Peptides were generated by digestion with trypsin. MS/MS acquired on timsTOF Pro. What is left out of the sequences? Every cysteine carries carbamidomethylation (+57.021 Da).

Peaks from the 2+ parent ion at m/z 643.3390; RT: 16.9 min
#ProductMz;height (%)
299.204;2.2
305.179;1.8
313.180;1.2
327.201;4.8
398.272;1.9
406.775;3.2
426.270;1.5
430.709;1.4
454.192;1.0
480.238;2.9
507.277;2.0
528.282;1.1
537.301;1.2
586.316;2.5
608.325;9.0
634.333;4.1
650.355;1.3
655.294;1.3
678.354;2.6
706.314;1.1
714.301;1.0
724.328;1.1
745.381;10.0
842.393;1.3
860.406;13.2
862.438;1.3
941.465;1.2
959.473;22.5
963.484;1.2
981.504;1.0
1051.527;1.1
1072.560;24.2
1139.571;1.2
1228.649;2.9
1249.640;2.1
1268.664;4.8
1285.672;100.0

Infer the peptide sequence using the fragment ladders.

At charge 2+, a precursor m/z of 643.3390 gives a neutral mass of 1284.663 Da.

With water plus a proton (19.018) as the starting point, the y ladder from the C-terminus reads:
y 305.179: +286.161 = a gap, not read here
y 507.277: +202.098 = a mass that would fit T + T
y 608.325: +101.048 = T
y 745.381: +137.056 = H
y 860.406: +115.025 = D
y 959.473: +99.067 = V
y 1072.560: +113.087 = L/I
y 1228.649: +156.089 = maybe R, or G + V; order not shown
Final y -> MH+: 57.02 = G

The b series is read from the N-terminus and starts from a proton (1.007):
b 327.201: +326.194 = a gap, not read here
b 426.270: +99.069 = V
b 678.354: +252.084 = maybe D + H; order not shown
b 981.504: +303.150 = maybe F + R, or M(+15.99) + R; order not shown
b 1139.571: +158.067 = maybe A + S, or G + T; order not shown
The gap from the last b ion to the whole peptide (MH+, less water) is 128.09, which corresponds to K

Together the steps give G{156.089}LVDHT{202.098}{158.067}K, with each open stretch written as its mass. L = Leu or Ile.

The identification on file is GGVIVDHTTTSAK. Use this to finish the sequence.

GV accounts for the 156.089 gap (calc. 156.090).
TT accounts for the 202.098 gap (calc. 202.095).
SA accounts for the 158.067 gap (calc. 158.069).
The whole peptide comes to 1284.667 Da, against 1284.663 measured.

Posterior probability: 0.99
Explained peaks: 299.204 (a4) | 305.179 (y3) | 327.201 (b4) | 398.272 (a5) | 426.270 (b5) | 430.709 (y8²⁺) | 480.238 (y9²⁺) | 507.277 (y5) | 586.316 (y11²⁺) | 608.325 (y6) | 634.333 (p-H2O²⁺) | 650.355 (a7) | 678.354 (b7) | 745.381 (y7) | 842.393 (y8-H2O) | 860.406 (y8) | 862.438 (b9-H2O) | 941.465 (y9-H2O) | 959.473 (y9) | 963.484 (b10-H2O) | 981.504 (b10) | 1072.560 (y10) | 1139.571 (b12) | 1228.649 (y12) | 1285.672 (p)